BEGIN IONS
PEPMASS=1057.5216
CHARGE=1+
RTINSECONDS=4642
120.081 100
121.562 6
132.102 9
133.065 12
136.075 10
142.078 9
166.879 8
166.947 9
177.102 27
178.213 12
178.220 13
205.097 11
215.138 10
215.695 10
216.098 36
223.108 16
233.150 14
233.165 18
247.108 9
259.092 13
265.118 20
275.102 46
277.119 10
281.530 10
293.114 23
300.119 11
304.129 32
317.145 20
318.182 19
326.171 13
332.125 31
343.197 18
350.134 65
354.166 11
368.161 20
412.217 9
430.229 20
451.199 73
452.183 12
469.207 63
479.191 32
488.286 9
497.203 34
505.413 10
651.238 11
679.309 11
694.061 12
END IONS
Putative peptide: EYGFISQTL
Probability correct: 99%
Explained intensity: 49% | Cleavages seen: 5 of 8 | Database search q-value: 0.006 | Protein match: Transmembrane and coiled-coil domain protein 3 (TMCC3, Q9ULS5) | Residues: 318-326 | Organism: Homo sapiens | Precursor neutral mass: 1056.514 Da | Order not shown by the fragments: E1-Y2, I5-Q7
Annotated peaks:
| m/z | ion |
|---|---|
| 120.081 | imm F |
| 132.102 | y(1) |
| 136.075 | imm Y |
| 215.138 | y(2)-H2O |
| 233.150 | y(2) |
| 265.118 | a(2) |
| 293.114 | b(2) |
| 317.145 | SQT internal |
| 318.182 | GFI internal |
| 343.197 | y(3)-H2O |
| 350.134 | b(3) |
| 368.161 | YGF internal |
| 430.229 | y(4)-H2O |
| 469.207 | a(4) |
| 479.191 | b(4)-H2O |
| 497.203 | b(4) |
| 679.309 | b(6)-H2O |

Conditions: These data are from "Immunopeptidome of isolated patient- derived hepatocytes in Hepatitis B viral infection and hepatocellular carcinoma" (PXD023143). The specimen is from Homo sapiens. Conditions of this sample: extract: HLA-I bound peptides (immunoprecipitation). The peptides went into the measurement without being digested by a protease. Tandem mass spectra were obtained on Orbitrap Fusion Lumos by means of HCD fragmentation.